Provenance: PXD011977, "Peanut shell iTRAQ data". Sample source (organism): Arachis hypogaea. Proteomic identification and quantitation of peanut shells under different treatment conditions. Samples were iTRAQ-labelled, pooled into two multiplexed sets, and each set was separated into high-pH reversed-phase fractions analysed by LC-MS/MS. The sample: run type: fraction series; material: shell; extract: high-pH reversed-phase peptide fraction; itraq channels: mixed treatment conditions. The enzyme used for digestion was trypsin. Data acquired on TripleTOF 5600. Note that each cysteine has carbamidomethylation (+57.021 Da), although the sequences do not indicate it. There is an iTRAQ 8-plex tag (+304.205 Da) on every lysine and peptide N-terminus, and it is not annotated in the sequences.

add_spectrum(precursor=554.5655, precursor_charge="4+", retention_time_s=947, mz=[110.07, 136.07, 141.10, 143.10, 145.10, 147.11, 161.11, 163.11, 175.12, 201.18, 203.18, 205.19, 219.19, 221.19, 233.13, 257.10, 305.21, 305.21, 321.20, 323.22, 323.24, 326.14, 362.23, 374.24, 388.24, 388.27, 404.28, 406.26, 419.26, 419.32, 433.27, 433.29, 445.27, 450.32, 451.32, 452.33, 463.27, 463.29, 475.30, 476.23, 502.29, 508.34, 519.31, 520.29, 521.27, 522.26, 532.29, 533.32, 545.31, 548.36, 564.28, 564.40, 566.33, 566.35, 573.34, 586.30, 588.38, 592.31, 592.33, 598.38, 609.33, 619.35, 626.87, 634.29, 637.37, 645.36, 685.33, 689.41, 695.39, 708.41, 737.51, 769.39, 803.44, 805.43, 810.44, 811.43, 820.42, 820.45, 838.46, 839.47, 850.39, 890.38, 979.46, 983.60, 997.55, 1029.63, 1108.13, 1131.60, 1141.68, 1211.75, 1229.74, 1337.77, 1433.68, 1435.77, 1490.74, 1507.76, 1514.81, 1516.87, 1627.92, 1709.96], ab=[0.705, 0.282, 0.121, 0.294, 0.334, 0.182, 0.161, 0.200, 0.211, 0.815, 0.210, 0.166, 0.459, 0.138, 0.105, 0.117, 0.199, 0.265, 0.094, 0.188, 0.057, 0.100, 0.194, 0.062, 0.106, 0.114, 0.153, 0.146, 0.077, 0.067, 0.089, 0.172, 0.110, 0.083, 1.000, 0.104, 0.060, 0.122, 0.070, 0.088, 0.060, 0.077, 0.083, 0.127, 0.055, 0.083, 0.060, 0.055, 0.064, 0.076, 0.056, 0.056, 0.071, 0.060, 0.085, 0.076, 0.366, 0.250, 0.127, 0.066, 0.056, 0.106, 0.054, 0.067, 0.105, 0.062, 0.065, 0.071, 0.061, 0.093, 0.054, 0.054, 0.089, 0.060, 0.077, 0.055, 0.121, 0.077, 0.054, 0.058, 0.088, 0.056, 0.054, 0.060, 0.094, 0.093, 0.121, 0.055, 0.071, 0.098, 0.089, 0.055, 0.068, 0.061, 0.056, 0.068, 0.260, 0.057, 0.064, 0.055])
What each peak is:
451.32 y1
110.07 H immonium
588.38 y2
1514.81 b8
305.21 whole tag
406.26 b1
592.33 b3
1108.13 p(2+)
820.42 b5
445.27 b2-18
689.41 y6-18(2+)
1627.92 b9
463.27 b2
805.43 b9-18(2+)
626.87 b6(2+)
Best candidate: TGEIDKFDLHK
Conf.: 0.99
Modifications: only the fixed ones
Elemental formula: C79[13C]21H163N24[15N]3O28
Precursor error: -20.2 ppm
Intensity explained: 26%
Bonds covered: 8 of 10
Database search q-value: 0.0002
Measured neutral mass: 2214.233 Da